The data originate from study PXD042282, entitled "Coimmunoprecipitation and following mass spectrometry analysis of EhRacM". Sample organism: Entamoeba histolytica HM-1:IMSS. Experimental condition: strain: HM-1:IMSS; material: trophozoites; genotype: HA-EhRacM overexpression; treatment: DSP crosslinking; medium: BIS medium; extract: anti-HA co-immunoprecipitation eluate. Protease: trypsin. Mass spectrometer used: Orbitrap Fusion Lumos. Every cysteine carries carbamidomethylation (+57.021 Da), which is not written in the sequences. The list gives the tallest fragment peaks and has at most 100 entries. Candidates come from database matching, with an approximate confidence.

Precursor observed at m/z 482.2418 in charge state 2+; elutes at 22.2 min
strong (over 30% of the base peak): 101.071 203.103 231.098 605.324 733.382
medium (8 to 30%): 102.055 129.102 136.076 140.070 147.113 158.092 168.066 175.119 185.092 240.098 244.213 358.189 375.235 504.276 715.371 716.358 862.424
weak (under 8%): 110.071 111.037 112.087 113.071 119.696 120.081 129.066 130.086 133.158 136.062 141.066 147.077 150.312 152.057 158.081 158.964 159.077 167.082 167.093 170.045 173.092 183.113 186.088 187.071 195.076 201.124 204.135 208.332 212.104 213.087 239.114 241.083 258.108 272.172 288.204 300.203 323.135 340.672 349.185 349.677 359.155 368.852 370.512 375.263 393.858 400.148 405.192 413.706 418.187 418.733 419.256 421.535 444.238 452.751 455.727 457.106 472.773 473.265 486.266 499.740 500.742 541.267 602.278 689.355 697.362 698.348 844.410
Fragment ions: 175.119 y1, 288.204 y2, 375.235 y3, 504.276 y4, 605.324 y5, 733.382 y6, 862.424 y7, 231.098 b2, 359.155 b3, 158.092 y1-NH3, 486.266 y4-H2O, 715.371 y6-H2O, 716.358 y6-NH3, 358.189 y6-H2O++, 844.410 y7-H2O, 213.087 b2-H2O, 203.103 a2, 183.113 int(SL-H2O), 201.124 int(SL), 240.098 int(EQ-H2O), 258.108 int(EQ), 101.071 immonium Q, 102.055 immonium E, 112.087 immonium R-NH3
Peptide: TEQTESLR
Est. probability: 99%
Competing matches: none found
Molecular formula: C38H66N12O17; Calculated mass: 962.4669 Da; Cleavages seen: 7 of 7; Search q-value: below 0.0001; Taxon: Entamoeba histolytica; Neutral mass: 962.469 Da; Order not fixed by the main ion series: none